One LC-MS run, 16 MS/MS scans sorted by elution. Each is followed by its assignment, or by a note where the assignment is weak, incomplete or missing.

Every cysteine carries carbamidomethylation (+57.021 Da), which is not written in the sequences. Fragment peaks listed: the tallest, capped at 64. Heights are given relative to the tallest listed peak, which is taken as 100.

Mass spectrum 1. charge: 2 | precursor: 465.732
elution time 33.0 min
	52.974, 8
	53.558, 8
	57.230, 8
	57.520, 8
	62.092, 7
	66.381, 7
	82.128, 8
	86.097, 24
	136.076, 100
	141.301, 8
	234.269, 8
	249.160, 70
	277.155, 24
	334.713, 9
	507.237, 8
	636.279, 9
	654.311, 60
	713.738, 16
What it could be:
* YLSEAGYK	60%
* something else	40%
Annotation: 86.097 is Imm-L/I, 136.076 is Imm-Y, 249.160 is a2, 277.155 is b2, 654.311 is y6

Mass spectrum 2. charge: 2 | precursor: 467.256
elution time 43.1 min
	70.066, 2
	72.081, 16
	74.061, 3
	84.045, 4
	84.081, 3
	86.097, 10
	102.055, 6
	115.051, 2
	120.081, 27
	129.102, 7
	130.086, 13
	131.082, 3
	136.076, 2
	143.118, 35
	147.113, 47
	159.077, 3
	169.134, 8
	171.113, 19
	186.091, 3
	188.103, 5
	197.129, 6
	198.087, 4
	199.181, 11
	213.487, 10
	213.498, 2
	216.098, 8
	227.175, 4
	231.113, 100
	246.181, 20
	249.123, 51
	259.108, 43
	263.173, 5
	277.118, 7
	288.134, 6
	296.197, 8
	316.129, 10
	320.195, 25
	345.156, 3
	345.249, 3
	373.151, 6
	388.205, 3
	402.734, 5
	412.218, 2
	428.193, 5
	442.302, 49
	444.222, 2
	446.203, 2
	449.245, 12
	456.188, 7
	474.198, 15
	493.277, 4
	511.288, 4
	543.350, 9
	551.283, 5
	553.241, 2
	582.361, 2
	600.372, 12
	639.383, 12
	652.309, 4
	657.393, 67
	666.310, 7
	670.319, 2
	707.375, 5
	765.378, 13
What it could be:
* EFGGTPVVK	99%
Protein: UTP--glucose-1-phosphate uridylyltransferase (CNAG_02748, J9VMZ2)
Organism: Cryptococcus neoformans
Annotation: 70.066 is Imm-P, 72.081 is Imm-V, 74.061 is Imm-T, 84.045 is Imm-E-H2O, 84.081 is Imm-K-NH3, 102.055 is a1, 115.051 is int GG, 120.081 is Imm-F, 129.102 is y1-H2O, 130.086 is y1-NH3, 131.082 is int GT-CO, 147.113 is y1, 159.077 is int GT, 169.134 is int PV-CO, 197.129 is int PV, 198.087 is int GGT-H2O, 216.098 is int GGT, 246.181 is y2, 249.123 is a2, 259.108 is b2-H2O, 263.173 is y5-H2O²⁺, 277.118 is b2, 296.197 is int PVV, 316.129 is b3-H2O, 320.195 is y7-H2O²⁺, 345.249 is y3, 373.151 is b4-H2O, 402.734 is y8²⁺, 442.302 is y4, 474.198 is b5-H2O, 543.350 is y5, 582.361 is y6-H2O, 600.372 is y6, 639.383 is y7-H2O, 657.393 is y7, 670.319 is b7-H2O

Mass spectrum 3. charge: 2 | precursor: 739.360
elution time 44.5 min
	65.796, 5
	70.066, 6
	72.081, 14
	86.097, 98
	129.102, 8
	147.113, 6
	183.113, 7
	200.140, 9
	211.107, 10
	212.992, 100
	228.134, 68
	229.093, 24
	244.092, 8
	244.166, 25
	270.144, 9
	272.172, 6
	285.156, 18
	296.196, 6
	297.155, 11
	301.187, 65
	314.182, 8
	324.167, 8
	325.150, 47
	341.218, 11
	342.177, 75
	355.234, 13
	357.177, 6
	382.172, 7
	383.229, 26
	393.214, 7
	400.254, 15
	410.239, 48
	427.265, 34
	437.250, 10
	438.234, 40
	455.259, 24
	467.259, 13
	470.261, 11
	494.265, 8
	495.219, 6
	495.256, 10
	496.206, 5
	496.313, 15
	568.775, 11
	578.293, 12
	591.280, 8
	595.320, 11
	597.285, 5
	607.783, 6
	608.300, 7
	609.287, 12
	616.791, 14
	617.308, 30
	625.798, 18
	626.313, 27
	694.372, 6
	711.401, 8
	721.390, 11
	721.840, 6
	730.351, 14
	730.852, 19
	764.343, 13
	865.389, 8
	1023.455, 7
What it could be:
* LNGGLGTTM[Oxidation]GCVGPK	99%
Protein: UTP--glucose-1-phosphate uridylyltransferase (CNAG_02748, J9VMZ2)
Organism: Cryptococcus neoformans
Annotation: 70.066 is Imm-P, 72.081 is Imm-V, 86.097 is Imm-L/I, 129.102 is y1-H2O, 147.113 is y1, 200.140 is a2, 211.107 is b2-NH3, 228.134 is b2, 229.093 is int NGG, 244.166 is y2, 285.156 is b3, 301.187 is y3, 314.182 is a4, 324.167 is b4-H2O, 325.150 is b4-NH3, 342.177 is b4, 383.229 is y4-NH3, 400.254 is y4, 427.265 is a5, 437.250 is b5-H2O, 438.234 is b5-NH3, 455.259 is b5, 495.256 is b6-NH3, 568.775 is y11²⁺, 595.320 is b7-H2O, 597.285 is y12²⁺, 616.791 is y13-H2O²⁺, 617.308 is y6, 625.798 is y13²⁺, 730.351 is parent-H2O²⁺, 730.852 is parent-NH3²⁺, 764.343 is y7, 865.389 is y8, 1023.455 is y10

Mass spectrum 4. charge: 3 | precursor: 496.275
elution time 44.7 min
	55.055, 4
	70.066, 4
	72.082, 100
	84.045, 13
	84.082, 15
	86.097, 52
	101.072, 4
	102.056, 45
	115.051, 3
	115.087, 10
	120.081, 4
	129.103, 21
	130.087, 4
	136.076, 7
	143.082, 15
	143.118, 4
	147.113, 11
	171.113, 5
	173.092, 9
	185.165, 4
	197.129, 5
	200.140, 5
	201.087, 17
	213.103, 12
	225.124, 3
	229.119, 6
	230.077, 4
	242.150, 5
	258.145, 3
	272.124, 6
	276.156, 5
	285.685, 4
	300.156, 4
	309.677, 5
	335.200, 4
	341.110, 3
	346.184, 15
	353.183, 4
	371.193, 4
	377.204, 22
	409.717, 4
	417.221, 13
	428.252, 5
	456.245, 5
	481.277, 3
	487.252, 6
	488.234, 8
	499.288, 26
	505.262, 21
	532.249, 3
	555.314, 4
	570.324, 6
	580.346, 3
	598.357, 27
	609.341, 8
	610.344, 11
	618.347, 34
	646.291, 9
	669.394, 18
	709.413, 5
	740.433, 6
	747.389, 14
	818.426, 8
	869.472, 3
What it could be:
* AKVEAVAAEIQTEK	99%
Protein: Glucose and ribitol dehydrogenase (CNAG_00984, J9VLN0)
Organism: Cryptococcus neoformans
Annotation: 72.082 is Imm-V, 84.045 is Imm-E-H2O, 84.082 is Imm-K-NH3, 86.097 is Imm-L/I, 101.072 is Imm-Q, 102.056 is Imm-E, 115.087 is int AA-CO, 129.103 is y1-H2O, 130.087 is y1-NH3, 143.082 is int AA, 143.118 is int AV-CO, 147.113 is y1, 171.113 is int AV, 173.092 is int EA-CO, 200.140 is b2, 201.087 is int EA, 229.119 is int VE, 242.150 is int IQ, 258.145 is y2-H2O, 272.124 is int AAE, 276.156 is y2, 300.156 is int VEA, 309.677 is y5²⁺, 335.200 is b7²⁺, 353.183 is int EIQ-H2O, 371.193 is int EIQ, 377.204 is y3, 409.717 is y7²⁺, 428.252 is b4, 481.277 is b5-H2O, 487.252 is y4-H2O, 488.234 is y4-NH3, 499.288 is b5, 505.262 is y4, 580.346 is b6-H2O, 598.357 is b6, 618.347 is y5, 669.394 is b7, 740.433 is b8, 747.389 is y6, 818.426 is y7, 869.472 is b9
Likely interfering peptide: KFIGYVEGGDAGNR (3+), giving 346.184 is y3, 417.221 is y4, 532.249 is y5, 609.341 is b5, 646.291 is y7

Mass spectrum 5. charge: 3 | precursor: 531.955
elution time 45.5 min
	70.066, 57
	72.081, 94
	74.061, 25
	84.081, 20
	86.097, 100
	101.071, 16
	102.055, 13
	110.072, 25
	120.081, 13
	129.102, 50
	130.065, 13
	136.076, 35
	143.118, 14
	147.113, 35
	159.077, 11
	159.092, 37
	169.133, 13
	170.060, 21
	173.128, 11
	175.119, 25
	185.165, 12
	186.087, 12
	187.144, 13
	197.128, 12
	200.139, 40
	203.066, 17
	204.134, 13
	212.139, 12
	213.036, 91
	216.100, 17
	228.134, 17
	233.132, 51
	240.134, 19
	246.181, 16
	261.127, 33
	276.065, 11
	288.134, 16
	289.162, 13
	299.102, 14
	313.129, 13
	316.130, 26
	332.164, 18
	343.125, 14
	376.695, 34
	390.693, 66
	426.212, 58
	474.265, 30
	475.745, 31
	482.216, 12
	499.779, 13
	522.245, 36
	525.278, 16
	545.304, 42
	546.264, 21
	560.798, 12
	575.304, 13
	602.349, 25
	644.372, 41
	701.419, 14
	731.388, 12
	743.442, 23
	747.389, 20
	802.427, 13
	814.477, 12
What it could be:
* ERPYPHAVVAGIER	99%
Protein: Large subunit ribosomal protein L27e (CNAG_00779, J9VMM1)
Organism: Cryptococcus neoformans
Annotation: 70.066 is Imm-P, 72.081 is Imm-V, 86.097 is Imm-L/I, 102.055 is a1, 110.072 is Imm-H, 136.076 is Imm-Y, 175.119 is y1, 228.134 is int VAG, 390.693 is b6²⁺, 426.212 is b7²⁺, 474.265 is y4, 475.745 is b8²⁺, 525.278 is b9²⁺, 545.304 is y5, 546.264 is b4, 560.798 is b10²⁺, 644.372 is y6, 743.442 is y7, 814.477 is y8

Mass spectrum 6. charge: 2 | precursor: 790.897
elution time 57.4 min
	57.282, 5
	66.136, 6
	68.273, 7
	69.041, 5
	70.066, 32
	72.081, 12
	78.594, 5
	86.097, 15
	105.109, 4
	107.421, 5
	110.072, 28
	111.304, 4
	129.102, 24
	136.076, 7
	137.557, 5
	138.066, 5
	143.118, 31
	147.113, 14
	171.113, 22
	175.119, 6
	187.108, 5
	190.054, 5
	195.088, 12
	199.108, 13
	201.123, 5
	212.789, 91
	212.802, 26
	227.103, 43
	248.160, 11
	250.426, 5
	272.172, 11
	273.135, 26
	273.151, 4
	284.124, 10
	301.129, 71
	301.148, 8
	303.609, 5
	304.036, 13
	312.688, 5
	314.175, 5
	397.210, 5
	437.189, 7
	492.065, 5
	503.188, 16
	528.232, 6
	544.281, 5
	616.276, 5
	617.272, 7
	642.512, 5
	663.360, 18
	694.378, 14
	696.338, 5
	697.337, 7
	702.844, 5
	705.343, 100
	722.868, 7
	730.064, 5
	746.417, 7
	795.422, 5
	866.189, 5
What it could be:
* HYSDLSSKPFFPR	99%
Protein: Nucleoside diphosphate kinase (CNAG_02285, J9VM42)
Organism: Cryptococcus neoformans
Annotation: 70.066 is Imm-P, 86.097 is Imm-L/I, 110.072 is Imm-H, 136.076 is Imm-Y, 175.119 is y1, 272.172 is y2, 273.135 is a2, 301.129 is b2, 503.188 is b4, 616.276 is b5, 663.360 is y5

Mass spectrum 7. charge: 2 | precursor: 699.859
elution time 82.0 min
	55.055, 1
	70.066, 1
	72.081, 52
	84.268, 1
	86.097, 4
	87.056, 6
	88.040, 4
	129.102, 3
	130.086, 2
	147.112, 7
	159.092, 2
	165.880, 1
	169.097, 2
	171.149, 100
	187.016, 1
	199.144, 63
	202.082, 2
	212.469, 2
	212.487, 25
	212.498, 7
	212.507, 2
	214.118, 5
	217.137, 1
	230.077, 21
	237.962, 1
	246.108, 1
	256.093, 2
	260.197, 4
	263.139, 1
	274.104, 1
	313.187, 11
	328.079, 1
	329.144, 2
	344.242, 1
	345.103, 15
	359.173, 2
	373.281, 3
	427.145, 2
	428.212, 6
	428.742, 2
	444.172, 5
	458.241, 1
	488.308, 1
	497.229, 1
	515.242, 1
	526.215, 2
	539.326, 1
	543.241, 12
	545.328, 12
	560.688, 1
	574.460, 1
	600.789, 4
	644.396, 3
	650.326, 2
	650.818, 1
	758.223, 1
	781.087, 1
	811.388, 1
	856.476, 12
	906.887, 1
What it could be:
* VVNDDPDVGDLLK	99%
Protein: Alpha-1,4 glucan phosphorylase (CNAG_06666, J9VRE2)
Organism: Cryptococcus neoformans
Annotation: 70.066 is Imm-P, 72.081 is Imm-V, 86.097 is Imm-L/I, 87.056 is Imm-N, 88.040 is Imm-D, 129.102 is y1-H2O, 130.086 is y1-NH3, 147.112 is y1, 171.149 is a2, 199.144 is b2, 202.082 is int ND-CO, 214.118 is int VN, 230.077 is int ND, 260.197 is y2, 313.187 is b3, 329.144 is int VND, 345.103 is int NDD, 373.281 is y3, 428.212 is b4, 428.742 is y8²⁺, 444.172 is int VNDD, 488.308 is y4, 515.242 is a5, 526.215 is b5-NH3, 543.241 is b5, 545.328 is y5, 600.789 is y11²⁺, 644.396 is y6, 650.326 is y12²⁺, 856.476 is y8

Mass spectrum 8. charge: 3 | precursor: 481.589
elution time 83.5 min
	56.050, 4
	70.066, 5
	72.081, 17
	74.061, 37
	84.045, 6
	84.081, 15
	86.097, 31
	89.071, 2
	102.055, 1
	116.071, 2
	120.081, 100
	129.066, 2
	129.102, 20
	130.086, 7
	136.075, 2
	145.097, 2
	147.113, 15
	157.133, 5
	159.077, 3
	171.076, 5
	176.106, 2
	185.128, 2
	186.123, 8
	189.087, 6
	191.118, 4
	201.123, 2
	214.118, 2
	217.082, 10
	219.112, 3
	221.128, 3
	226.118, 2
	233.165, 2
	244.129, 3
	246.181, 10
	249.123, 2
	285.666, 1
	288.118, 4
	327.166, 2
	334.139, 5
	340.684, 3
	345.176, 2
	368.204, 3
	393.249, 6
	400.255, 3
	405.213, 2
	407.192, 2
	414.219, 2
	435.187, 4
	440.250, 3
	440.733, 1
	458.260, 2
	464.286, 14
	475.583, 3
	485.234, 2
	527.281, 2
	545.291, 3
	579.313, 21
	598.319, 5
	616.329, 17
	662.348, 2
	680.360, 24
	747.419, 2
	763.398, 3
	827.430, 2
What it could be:
* TDKLSAFTDAFVK	99%
Protein: Phosphoribosylformylglycinamidine synthase (CNAG_04192, J9VWG3)
Organism: Cryptococcus neoformans
Annotation: 72.081 is Imm-V, 74.061 is y1²⁺, 84.081 is Imm-K-NH3, 86.097 is Imm-L/I, 120.081 is Imm-F, 129.102 is y1-H2O, 130.086 is y1-NH3, 147.113 is y1, 159.077 is int SA, 189.087 is a2, 191.118 is int AF-CO, 201.123 is int LS, 217.082 is b2, 219.112 is int AF, 221.128 is int FT-CO, 244.129 is int DK, 246.181 is y2, 249.123 is int FT, 288.118 is int TDA, 327.166 is b3-H2O, 334.139 is int DAF, 340.684 is y6²⁺, 345.176 is b3, 393.249 is y3, 400.255 is int KLSA, 405.213 is y7-H2O²⁺, 407.192 is int SAFT, 414.219 is y7²⁺, 435.187 is int AFTD, 440.250 is b4-H2O, 440.733 is y8-H2O²⁺, 458.260 is b4, 464.286 is y4, 475.583 is parent-H2O³⁺, 527.281 is b5-H2O, 545.291 is b5, 579.313 is y5, 598.319 is b6-H2O, 616.329 is b6, 662.348 is y6-H2O, 680.360 is y6, 763.398 is b7, 827.430 is y7

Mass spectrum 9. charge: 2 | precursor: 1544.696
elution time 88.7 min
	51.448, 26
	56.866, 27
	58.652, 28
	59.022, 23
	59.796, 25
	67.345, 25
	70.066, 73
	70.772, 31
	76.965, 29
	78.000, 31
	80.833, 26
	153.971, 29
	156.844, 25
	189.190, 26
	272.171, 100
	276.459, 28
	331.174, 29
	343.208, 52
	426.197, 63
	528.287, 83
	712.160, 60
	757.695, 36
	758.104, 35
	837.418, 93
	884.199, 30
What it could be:
* GGDPVVCNAQDGSGYNNANFLTPPDGQAPR	60%
* something else	40%
Annotation: 70.066 is Imm-P, 272.171 is y2, 343.208 is y3, 426.197 is b5, 528.287 is y5, 837.418 is y8

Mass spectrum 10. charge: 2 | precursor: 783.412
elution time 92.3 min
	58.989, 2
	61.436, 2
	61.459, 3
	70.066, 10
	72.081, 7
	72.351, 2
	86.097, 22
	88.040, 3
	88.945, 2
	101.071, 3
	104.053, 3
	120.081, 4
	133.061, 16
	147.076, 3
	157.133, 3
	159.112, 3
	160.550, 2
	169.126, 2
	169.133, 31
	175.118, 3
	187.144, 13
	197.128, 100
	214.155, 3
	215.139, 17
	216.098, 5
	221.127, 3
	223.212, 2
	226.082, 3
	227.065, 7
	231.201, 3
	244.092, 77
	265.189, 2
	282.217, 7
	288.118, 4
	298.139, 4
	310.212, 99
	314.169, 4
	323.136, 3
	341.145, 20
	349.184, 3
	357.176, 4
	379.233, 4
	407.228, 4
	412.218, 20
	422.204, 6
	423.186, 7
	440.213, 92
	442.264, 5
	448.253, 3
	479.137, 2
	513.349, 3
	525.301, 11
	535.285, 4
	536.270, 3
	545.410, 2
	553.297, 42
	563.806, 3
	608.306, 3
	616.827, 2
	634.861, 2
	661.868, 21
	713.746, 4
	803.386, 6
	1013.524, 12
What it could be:
* DQPVIPLPEEVSSR	99%
Protein: N-acetyltransferase domain-containing protein (CNAG_02047, J9VMR4)
Organism: Cryptococcus neoformans
Annotation: 70.066 is Imm-P, 72.081 is Imm-V, 86.097 is Imm-L/I, 88.040 is a1, 101.071 is Imm-Q, 169.133 is int PV-CO, 175.118 is y1, 197.128 is int PV, 216.098 is a2, 226.082 is b2-H2O, 227.065 is b2-NH3, 244.092 is b2, 310.212 is int PVI, 323.136 is b3-H2O, 341.145 is b3, 349.184 is y3, 412.218 is a4, 422.204 is b4-H2O, 423.186 is b4-NH3, 440.213 is b4, 448.253 is y4, 525.301 is a5, 535.285 is b5-H2O, 536.270 is b5-NH3, 553.297 is b5, 563.806 is y10²⁺, 661.868 is y12²⁺, 803.386 is y7, 1013.524 is y9

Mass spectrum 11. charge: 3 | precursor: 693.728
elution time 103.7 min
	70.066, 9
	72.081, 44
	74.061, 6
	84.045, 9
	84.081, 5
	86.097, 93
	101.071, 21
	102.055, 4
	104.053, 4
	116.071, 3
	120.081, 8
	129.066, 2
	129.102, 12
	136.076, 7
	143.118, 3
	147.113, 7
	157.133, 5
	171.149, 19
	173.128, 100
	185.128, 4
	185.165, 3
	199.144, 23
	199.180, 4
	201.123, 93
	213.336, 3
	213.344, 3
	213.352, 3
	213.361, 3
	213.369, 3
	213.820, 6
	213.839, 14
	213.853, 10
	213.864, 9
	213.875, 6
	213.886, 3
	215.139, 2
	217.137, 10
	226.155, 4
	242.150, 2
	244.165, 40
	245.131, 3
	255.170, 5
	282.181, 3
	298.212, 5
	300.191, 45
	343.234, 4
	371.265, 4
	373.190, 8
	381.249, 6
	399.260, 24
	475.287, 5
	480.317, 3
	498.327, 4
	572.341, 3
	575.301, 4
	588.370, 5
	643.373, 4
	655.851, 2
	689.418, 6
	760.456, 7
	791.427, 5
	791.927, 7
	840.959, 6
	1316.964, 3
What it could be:
* TVVVVGTILDDERLPEVPK	90%
Protein: Large subunit ribosomal protein L18-A (CNAG_01224, J9VT96)
Organism: Cryptococcus neoformans
Annotation: 70.066 is Imm-P, 72.081 is Imm-V, 74.061 is y1²⁺, 84.045 is Imm-E-H2O, 84.081 is Imm-K-NH3, 86.097 is Imm-L/I, 102.055 is Imm-E, 129.102 is y1-H2O, 147.113 is y1, 171.149 is int VV-CO, 173.128 is a2, 199.144 is int VV, 201.123 is b2, 215.139 is int TI, 226.155 is y2-H2O, 244.165 is y2, 282.181 is b3-H2O, 298.212 is int VVV, 300.191 is b3, 343.234 is y3, 371.265 is a4, 381.249 is b4-H2O, 399.260 is b4, 480.317 is b5-H2O, 498.327 is b5, 655.851 is y11²⁺, 791.427 is y14²⁺, 791.927 is y14²⁺+i, 840.959 is y15²⁺

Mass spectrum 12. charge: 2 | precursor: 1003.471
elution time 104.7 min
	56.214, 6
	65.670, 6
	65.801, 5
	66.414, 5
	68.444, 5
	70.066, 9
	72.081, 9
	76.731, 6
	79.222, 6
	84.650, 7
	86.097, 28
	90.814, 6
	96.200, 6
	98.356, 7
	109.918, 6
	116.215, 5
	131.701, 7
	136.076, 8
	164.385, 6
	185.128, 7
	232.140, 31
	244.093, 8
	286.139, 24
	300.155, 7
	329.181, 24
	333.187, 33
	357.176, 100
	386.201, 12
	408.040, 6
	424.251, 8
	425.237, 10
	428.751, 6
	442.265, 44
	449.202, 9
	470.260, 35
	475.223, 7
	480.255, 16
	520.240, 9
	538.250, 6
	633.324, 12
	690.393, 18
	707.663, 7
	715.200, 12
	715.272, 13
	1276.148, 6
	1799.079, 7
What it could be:
* IGDAIYDGYTSCPLFTGR	90%
Protein: Sulfide:quinone oxidoreductase, mitochondrial (CNAG_01981, J9W230)
Organism: Cryptococcus neoformans
Annotation: 70.066 is Imm-P, 86.097 is Imm-L/I, 136.076 is Imm-Y, 185.128 is int AI, 232.140 is y2, 244.093 is int GDA, 286.139 is b3, 300.155 is int DAI, 329.181 is a4, 333.187 is y3, 357.176 is b4, 442.265 is a5, 449.202 is int IYDG, 470.260 is b5, 480.255 is y4, 633.324 is b6, 690.393 is y6

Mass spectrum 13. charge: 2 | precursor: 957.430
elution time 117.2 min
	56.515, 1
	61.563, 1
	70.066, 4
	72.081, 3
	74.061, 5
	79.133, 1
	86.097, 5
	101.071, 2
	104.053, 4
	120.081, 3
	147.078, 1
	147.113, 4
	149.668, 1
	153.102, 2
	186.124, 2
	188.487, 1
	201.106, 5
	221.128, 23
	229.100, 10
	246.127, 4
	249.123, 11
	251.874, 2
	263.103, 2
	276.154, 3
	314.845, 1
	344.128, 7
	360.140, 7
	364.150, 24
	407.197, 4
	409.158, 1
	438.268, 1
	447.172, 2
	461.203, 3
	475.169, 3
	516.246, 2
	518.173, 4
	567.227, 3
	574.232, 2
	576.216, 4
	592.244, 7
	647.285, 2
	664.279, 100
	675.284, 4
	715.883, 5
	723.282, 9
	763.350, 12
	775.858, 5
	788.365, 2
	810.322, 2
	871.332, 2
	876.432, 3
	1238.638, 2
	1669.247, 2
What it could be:
* TFDPMMSEVLVPCMEK	99%
Protein: Glutathione reductase (CNAG_02399, J9VS68)
Organism: Cryptococcus neoformans
Annotation: 70.066 is Imm-P, 72.081 is Imm-V, 74.061 is a1, 86.097 is Imm-L/I, 104.053 is Imm-M, 120.081 is Imm-F, 147.113 is y1, 201.106 is int PM-CO, 221.128 is a2, 229.100 is int PM, 249.123 is b2, 263.103 is int FD, 276.154 is y2, 344.128 is int DPM, 360.140 is int PMM, 364.150 is b3, 407.197 is y3, 447.172 is int PMMS, 461.203 is b4, 475.169 is int DPMM, 518.173 is int PCME, 567.227 is y4, 574.232 is b5-H2O, 576.216 is int PMMSE, 592.244 is b5, 664.279 is y5, 675.284 is int PMMSEV, 723.282 is b6, 763.350 is y6, 775.858 is y13²⁺, 810.322 is b7, 876.432 is y7

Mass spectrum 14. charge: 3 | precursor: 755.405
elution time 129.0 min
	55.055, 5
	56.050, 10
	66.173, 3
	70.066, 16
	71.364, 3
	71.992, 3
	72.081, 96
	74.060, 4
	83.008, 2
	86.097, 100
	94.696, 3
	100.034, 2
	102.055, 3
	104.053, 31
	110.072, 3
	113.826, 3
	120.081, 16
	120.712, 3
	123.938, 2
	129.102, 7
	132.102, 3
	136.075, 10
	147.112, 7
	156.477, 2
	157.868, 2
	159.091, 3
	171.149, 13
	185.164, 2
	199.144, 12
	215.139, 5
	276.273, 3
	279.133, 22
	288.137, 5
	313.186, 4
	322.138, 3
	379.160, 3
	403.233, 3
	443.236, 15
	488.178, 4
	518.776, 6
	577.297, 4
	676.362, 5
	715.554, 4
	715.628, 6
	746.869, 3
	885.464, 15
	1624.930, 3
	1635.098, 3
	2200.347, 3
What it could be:
* VVSYQVGFVGMVLPGDEIQVK	90%
Protein: Fatty acid synthase subunit beta, fungi type (CNAG_02099, J9VVH4)
Organism: Cryptococcus neoformans
Annotation: 70.066 is Imm-P, 72.081 is Imm-V, 74.060 is y1²⁺, 86.097 is Imm-L/I, 102.055 is Imm-E, 104.053 is Imm-M, 120.081 is Imm-F, 129.102 is y1-H2O, 136.075 is Imm-Y, 147.112 is y1, 171.149 is a2, 199.144 is b2, 288.137 is int VGM, 379.160 is int SYQ, 403.233 is int VGFV, 443.236 is y8²⁺, 577.297 is b5, 676.362 is b6, 885.464 is y8

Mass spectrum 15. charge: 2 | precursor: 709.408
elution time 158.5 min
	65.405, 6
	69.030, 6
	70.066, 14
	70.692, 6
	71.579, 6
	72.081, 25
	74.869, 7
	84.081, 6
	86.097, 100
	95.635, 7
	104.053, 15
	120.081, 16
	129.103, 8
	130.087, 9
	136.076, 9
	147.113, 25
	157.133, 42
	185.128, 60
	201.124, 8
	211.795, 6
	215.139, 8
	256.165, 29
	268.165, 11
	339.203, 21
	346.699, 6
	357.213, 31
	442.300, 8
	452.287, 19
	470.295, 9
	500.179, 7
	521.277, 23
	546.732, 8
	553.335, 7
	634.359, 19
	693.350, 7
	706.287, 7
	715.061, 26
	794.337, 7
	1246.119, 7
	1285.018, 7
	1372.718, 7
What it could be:
* ALATLTNVLNM[Oxidation]LK	99%
Protein: Fatty acid synthase subunit beta, fungi type (CNAG_02099, J9VVH4)
Organism: Cryptococcus neoformans
Annotation: 72.081 is Imm-V, 84.081 is Imm-K-NH3, 86.097 is Imm-L/I, 104.053 is Imm-M, 129.103 is y1-H2O, 130.087 is y1-NH3, 147.113 is y1, 157.133 is a2, 185.128 is b2, 215.139 is int TL, 256.165 is b3, 339.203 is b4-H2O, 357.213 is b4, 442.300 is a5, 452.287 is b5-H2O, 470.295 is b5, 521.277 is y4, 553.335 is b6-H2O, 634.359 is y5

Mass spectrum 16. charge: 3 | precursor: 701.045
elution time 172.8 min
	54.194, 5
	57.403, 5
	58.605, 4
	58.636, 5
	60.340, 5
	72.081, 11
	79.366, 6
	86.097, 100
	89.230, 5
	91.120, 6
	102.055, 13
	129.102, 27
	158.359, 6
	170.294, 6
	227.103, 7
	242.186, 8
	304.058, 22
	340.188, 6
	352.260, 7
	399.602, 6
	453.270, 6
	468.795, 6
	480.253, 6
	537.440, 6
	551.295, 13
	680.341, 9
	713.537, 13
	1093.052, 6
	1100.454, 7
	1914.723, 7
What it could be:
* KIPELIEILNEEEASFAR	90%
Protein: Alanine--tRNA ligase (ALA1, J9VWG2)
Organism: Cryptococcus neoformans
Annotation: 86.097 is Imm-L/I, 102.055 is Imm-E, 227.103 is int PE, 242.186 is b2, 340.188 is int IPE, 453.270 is int IPEL, 468.795 is b8²⁺, 480.253 is y4, 551.295 is y5, 680.341 is y6

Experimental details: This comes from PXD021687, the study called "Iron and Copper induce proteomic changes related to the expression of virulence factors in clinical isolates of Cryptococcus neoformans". The sample material stems from Cryptococcus neoformans VNI. The sample: strain: clinical isolate 2807 (VNI); material: cytoplasmic protein extract of yeast cells; medium: minimal medium. Protein cleavage by trypsin. Mass spectrometer used: Q Exactive HF.